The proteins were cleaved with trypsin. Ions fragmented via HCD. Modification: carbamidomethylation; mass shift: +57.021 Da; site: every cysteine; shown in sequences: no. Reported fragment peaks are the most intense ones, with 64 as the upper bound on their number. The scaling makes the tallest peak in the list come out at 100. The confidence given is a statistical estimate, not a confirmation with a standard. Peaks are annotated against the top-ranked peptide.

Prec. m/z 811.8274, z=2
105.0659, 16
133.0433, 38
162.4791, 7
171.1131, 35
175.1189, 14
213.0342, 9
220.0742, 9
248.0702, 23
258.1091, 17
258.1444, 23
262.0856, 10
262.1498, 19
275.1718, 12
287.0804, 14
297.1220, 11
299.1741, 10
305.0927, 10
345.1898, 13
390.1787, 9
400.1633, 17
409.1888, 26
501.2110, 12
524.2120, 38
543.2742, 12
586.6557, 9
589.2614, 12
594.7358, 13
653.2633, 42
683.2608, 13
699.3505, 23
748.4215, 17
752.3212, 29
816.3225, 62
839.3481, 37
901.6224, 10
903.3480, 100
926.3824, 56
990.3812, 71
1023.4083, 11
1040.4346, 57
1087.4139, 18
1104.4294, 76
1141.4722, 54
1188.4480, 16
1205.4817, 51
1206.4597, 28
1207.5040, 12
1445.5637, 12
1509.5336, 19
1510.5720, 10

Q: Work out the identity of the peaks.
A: y1 175.1189, y2 262.1498, y3 409.1888, y4 524.2120, y5 653.2633, y6 816.3225, y7 903.3480, y8 990.3812, y9 1104.4294, y10 1205.4817, y11++ 683.2608, y13 1509.5336, b2 171.1131, b3 258.1444, y3-CH4SO 345.1898, y5-CH4SO 589.2614, y6-CH4SO 752.3212, y7-CH4SO 839.3481, y8-CH4SO 926.3824, y9-CH4SO 1040.4346, y9-NH3 1087.4139, y10-CH4SO 1141.4722, y10-NH3 1188.4480, y10-NH3++ 594.7358, y13-CH4SO 1445.5637, b4-H2O 400.1633, b5-H2O 501.2110, internal SC-CO 220.0742, internal SC 248.0702, internal CT 262.0856, internal GSC-H2O 287.0804, internal GSC 305.0927, imm C(cam) 133.0433

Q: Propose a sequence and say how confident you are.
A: IGSCTNSSYEDM[Oxidation]SR
P(correct): 0.99

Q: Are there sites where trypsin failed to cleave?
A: Count: 0.